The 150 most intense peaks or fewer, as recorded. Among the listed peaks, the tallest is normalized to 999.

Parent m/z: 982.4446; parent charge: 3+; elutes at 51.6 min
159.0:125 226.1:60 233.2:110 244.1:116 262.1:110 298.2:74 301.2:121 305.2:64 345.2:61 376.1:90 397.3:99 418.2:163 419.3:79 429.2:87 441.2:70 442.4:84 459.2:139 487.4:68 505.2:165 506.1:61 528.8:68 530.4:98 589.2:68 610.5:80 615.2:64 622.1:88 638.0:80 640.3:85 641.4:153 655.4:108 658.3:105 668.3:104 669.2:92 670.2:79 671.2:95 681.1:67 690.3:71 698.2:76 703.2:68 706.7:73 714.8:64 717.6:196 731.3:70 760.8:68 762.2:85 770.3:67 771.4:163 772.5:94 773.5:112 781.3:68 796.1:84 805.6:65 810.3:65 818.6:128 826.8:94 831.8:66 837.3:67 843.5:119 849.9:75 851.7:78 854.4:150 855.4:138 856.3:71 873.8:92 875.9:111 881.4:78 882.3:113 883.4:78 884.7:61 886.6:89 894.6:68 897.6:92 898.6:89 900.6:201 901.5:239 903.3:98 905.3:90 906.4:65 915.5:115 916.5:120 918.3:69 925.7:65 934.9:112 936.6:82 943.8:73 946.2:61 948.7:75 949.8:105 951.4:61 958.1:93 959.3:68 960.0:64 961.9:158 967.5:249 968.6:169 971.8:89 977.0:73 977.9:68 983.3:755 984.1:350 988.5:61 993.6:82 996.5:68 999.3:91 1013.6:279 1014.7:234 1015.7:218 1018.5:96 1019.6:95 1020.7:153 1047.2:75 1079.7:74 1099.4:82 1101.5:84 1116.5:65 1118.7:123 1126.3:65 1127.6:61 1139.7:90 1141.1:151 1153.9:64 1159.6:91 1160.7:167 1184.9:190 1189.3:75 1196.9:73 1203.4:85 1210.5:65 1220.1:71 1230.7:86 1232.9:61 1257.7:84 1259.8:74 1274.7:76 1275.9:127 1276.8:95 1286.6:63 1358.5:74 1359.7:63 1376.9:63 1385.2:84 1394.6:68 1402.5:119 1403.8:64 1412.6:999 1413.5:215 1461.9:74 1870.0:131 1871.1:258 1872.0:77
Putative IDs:
#1 PYDEYWNM[+15.9949]NQQWNFLELQANTPK	fair, 75%
#2 PYDEYWNMNQQW[+15.9949]NFLELQANTPK	speculative, 25%
From protein: Glucanase (Ccel_0732, B8I7V4) | Neutral mass: 2944.312 Da
Ions assigned, taking the likeliest candidate:
1013.6 → y9
900.6 → y8
1160.7 → y10
505.2 → b4
771.4 → y7
641.4 → y6-NH3
854.4 → b6
459.2 → y4
159.0 → imm(W)
244.1 → y2
233.2 → a2
658.3 → y6
668.3 → b5
530.4 → y5
772.5 → y7 isotope
958.1 → b14-H2O 2+
1139.7 → y18 2+
376.1 → b3
640.3 → a5 or y6-H2O
1257.7 → y11-NH3
638.0 → y11 2+
1274.7 → y11
441.2 → y4-H2O
996.5 → y9-NH3
506.1 → b4 isotope
345.2 → y3
951.4 → b7-NH3

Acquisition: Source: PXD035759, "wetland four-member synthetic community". Proteins were digested with trypsin. Setup: LTQ Orbitrap Elite, HCD. Low-resolution MS/MS; allow 0.5 m/z on fragment masses.